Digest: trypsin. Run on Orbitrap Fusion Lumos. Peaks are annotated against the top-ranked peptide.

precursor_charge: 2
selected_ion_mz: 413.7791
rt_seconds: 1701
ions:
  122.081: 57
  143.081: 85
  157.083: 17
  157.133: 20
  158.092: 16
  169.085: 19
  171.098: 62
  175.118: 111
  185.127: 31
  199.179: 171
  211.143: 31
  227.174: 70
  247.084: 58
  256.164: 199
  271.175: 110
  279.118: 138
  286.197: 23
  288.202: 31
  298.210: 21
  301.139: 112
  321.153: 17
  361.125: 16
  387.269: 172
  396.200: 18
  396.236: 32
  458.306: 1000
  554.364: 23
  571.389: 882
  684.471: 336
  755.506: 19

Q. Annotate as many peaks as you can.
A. 175.118 [y1 +R], 288.202 [y2 +L], 387.269 [y3 +V], 458.306 [y4 +A], 571.389 [y5 +I], 286.197 [y5 2+], 684.471 [y6 +L], 755.506 [y7 +A], 143.081 [b2 +AA], 256.164 [b3 +L], 158.092 [y1-NH3], 271.175 [y2-NH3], 554.364 [y5-NH3], 157.133 [int AL-CO], 185.127 [int AL], 199.179 [int LI-CO], 227.174 [int LI], 298.210 [int ALI]

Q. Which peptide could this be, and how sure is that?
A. AALIAVLR (confidence 99%)

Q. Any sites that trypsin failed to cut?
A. No missed cleavages.